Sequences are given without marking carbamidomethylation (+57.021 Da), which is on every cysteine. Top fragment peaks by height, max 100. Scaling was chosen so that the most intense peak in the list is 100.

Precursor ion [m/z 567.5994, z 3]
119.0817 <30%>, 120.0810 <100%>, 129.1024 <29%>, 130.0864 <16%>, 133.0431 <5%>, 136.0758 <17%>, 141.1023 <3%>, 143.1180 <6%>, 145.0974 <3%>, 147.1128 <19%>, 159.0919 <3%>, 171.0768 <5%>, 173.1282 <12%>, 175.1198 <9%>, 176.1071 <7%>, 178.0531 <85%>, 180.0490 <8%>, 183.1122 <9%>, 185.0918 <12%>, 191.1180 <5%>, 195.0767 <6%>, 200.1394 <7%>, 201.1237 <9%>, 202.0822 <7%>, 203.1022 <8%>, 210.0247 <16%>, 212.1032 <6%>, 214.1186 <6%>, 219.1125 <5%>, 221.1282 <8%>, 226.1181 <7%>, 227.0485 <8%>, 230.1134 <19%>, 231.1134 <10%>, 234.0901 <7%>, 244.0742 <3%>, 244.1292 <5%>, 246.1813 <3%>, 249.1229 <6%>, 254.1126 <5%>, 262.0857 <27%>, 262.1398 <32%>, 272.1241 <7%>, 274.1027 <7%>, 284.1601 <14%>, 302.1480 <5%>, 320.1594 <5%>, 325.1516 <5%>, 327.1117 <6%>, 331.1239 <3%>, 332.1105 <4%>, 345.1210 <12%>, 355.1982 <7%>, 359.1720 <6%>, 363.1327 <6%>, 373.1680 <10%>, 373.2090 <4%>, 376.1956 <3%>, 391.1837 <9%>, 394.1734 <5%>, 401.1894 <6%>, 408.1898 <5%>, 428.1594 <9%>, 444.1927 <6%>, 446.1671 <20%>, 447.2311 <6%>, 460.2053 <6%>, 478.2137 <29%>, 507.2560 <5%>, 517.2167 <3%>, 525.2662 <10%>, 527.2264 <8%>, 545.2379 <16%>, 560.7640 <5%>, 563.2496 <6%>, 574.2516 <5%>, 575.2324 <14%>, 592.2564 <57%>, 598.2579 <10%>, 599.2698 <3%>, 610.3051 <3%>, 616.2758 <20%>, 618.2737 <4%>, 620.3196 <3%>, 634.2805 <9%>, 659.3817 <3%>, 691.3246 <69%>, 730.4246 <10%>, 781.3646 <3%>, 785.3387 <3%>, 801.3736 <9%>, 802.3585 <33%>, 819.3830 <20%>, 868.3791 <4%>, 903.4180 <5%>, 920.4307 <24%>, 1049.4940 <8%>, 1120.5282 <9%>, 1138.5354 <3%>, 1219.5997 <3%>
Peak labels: 147.1128 [y1 +K], 262.1398 [y2 +D], 391.1837 [y3 +E], 478.2137 [y4 +S], 592.2564 [y5 +N], 691.3246 [y6 +V], 819.3830 [y7 +Q], 920.4307 [y8 +T], 1138.5354 [y10 +AF], 262.0857 [b2 +TC], 363.1327 [b3 +T], 563.2496 [b5 +TV], 634.2805 [b6 +A], 129.1024 [y1-H2O], 130.0864 [y1-NH3], 244.1292 [y2-H2O], 373.1680 [y3-H2O], 460.2053 [y4-H2O], 574.2516 [y5-H2O], 575.2324 [y5-NH3], 801.3736 [y7-H2O], 802.3585 [y7-NH3], 401.1894 [y7-H2O^2+], 1049.4940 [y9-H2O], 1120.5282 [y10-H2O], 560.7640 [y10-H2O^2+], 1219.5997 [y11-H2O], 610.3051 [y11-H2O^2+], 244.0742 [b2-H2O], 345.1210 [b3-H2O], 446.1671 [b4-H2O], 545.2379 [b5-H2O], 616.2758 [b6-H2O], 234.0901 [a2], 173.1282 [TV-CO internal], 183.1122 [TV-H2O internal], 185.0918 [TT-H2O internal], 191.1180 [AF-CO internal], 201.1237 [TV internal], 202.0822 [NS internal], 203.1022 [TT internal], 212.1032 [TQ-H2O internal], 214.1186 [VN internal], 219.1125 [AF internal], 221.1282 [FT-CO internal], 230.1134 [TQ internal], 231.1134 [FT-H2O internal], 249.1229 [FT internal], 302.1480 [AFT-H2O internal], 320.1594 [AFT internal], 331.1239 [NSE internal], 332.1105 [SED internal], 373.2090 [TTVA internal], 120.0810 [immonium F], 133.0431 [immonium C(cam)]
Putative IDs:
#1 TCTTVAFTQVNSEDK (prob. 99%)
Molecular formula: C70H113N19O28S
Theoretical neutral mass: 1699.7723 Da
Precursor error: +2.4 ppm
Share of listed intensity explained: 68%
Backbone bonds with an ion: 12 of 14
Protein: Large ribosomal subunit protein eL8 (RPL7A, P62424)
Residues: 198-212
Species: Homo sapiens
Order not fixed by the main ion series: T1-C2, T4-V5

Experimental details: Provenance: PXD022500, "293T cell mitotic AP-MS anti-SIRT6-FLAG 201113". Derived from Homo sapiens. Sample details: strain: HEK293T; material: cells; treatment: paclitaxel (mitotic arrest); time: mitosis; medium: DMEM with 10% fetal bovine serum; extract: anti-FLAG immunoprecipitation, in-gel digest. enzyme=trypsin. Note that the data were acquired on Q Exactive HF with HCD fragmentation.